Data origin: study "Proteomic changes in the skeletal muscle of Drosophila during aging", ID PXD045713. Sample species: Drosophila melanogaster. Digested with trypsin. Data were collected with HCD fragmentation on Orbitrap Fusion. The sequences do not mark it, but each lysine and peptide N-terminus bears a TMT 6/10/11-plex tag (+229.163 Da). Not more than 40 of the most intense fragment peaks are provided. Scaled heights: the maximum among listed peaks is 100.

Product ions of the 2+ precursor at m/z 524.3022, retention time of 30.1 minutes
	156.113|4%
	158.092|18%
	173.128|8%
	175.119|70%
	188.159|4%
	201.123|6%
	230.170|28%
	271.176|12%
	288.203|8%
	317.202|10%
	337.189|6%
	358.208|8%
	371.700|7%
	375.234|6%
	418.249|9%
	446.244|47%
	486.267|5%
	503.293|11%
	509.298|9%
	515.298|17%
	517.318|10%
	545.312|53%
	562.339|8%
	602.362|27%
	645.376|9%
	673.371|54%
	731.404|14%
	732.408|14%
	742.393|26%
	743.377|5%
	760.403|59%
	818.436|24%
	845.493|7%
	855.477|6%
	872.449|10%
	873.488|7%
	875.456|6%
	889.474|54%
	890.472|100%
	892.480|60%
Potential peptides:
1) SEVQSLR | 0.99
Calculated monoisotopic mass: 1046.5923 Da
Matched intensity: 65%
Bond coverage: 6 of 6
Protein match: LD23155p (Rbpn-5, Q9W2M0)
Species: Drosophila melanogaster
Neutral mass: 1046.590 Da
Peak assignments: y1 175.119 | b5 760.403 | b4 673.371 | b3 545.312 | b2 446.244 | tag ion 230.170 | y5 602.362 | b5-H2O 742.393 | y1-NH3 158.092 | p-H2O^2+ 515.298 | a5 732.408 | y6 731.404 | y2-NH3 271.176 | y4 503.293 | b1 317.202 | a3 517.318 | a2 418.249 | a4 645.376 | internal SL-CO 173.128 | y3-NH3 358.208 | y2 288.203 | b6 873.488 | a6 845.493 | internal SL 201.123 | y3 375.234 | b6-H2O 855.477 | b5-NH3 743.377 | y4-NH3 486.267